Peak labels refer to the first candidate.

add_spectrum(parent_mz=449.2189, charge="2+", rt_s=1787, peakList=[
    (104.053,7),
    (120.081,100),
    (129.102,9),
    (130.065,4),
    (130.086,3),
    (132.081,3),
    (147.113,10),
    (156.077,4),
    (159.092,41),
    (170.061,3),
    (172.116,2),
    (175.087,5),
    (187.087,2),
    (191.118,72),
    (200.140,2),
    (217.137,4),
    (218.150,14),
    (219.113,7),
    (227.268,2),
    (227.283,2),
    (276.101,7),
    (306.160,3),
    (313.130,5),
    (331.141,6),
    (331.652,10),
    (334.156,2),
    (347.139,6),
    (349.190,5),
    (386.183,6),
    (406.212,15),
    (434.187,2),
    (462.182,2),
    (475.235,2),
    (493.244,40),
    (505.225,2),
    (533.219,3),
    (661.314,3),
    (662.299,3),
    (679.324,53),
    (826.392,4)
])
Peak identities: {"120.081": "Imm-F", "191.118": "a2", "679.324": "y6", "159.092": "Imm-W", "493.244": "y5", "406.212": "y4", "218.150": "y2", "331.652": "y6-NH3++", "147.113": "y1", "129.102": "y1-H2O", "219.113": "b2", "276.101": "SGM internal", "104.053": "Imm-M", "347.139": "SGMA internal", "331.141": "WSG internal", "313.130": "WSG-H2O internal", "349.190": "y3", "826.392": "y7", "130.086": "y1-NH3", "661.314": "y6-H2O", "662.299": "y6-NH3", "306.160": "FW-CO internal", "200.140": "y2-H2O", "462.182": "WSGM internal", "334.156": "FW internal", "475.235": "y5-H2O"}
First choice: AFWSGMAK (very strong, 99%)
Molecular formula: C42H60N10O10S; Mass error: +2.0 ppm; Matched intensity: 90%; Backbone bonds with an ion: 7 of 7; Measured neutral mass: 896.423 Da; Specificity: one end was not made by the enzyme; Residues the ladder does not order: none

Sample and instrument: Digest: trypsin. Method used for fragmentation: HCD.